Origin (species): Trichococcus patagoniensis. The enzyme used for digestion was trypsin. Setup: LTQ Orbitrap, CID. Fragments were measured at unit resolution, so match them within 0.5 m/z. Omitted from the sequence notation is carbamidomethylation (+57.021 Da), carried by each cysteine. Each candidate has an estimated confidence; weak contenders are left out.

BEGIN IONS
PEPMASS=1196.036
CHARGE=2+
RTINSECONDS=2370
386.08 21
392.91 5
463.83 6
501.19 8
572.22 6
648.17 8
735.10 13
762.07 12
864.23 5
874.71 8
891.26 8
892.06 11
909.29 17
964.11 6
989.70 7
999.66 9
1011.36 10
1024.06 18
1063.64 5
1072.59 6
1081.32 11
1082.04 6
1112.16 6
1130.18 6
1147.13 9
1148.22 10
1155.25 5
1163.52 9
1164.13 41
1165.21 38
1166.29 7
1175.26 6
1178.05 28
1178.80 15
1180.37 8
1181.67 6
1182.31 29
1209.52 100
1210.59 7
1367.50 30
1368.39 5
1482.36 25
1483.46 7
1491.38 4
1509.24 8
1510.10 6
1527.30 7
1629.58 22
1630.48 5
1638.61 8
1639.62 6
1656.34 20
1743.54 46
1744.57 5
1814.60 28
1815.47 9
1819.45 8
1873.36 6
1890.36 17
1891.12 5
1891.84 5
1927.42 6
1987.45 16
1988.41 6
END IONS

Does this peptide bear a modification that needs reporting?
No, there is none to report.

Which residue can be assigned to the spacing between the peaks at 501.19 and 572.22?
The residue matching the gap of 71.03 is alanine (A), residue mass 71.04.

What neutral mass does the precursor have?
Using (m/z − 1.00728) × 2, the mass is 2390.057 Da.

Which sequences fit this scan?
NDYALANFDGTPTFEYADPNR [99%]

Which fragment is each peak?
y3 (386.08) | b3 (392.91) | b4 (463.83) | y4 (501.19) | y5 (572.22) | b6 (648.17) | y6 (735.10) | b7 (762.07) | y7 (864.23) | b8-H2O (891.26) | b8-NH3 (892.06) | b8 (909.29) | y18^2+ (999.66) | y8 (1011.36) | b9 (1024.06) | b10 (1081.32) | y9 (1112.16) | b11-H2O (1164.13) | b11 (1182.31) | y10 (1209.52) | y10 13C (1210.59) | y12 (1367.50) | y12 13C (1368.39) | y13 (1482.36) | y13 13C (1483.46) | b14 (1527.30) | y14 (1629.58) | y14 13C (1630.48) | b15-H2O (1638.61) | b15 (1656.34) | y15 (1743.54) | y15 13C (1744.57) | y16 (1814.60) | y16 13C (1815.47) | b16 (1819.45) | b18-H2O (1987.45) | b18-H2O 13C (1988.41)

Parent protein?
1,4-alpha-glucan branching enzyme GlgB (glgB, A0A2T5IN37), residues 250 to 270.

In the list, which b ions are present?
b3, b4, b6, b7, b8, b9, b10, b11, b14, b15 and b16.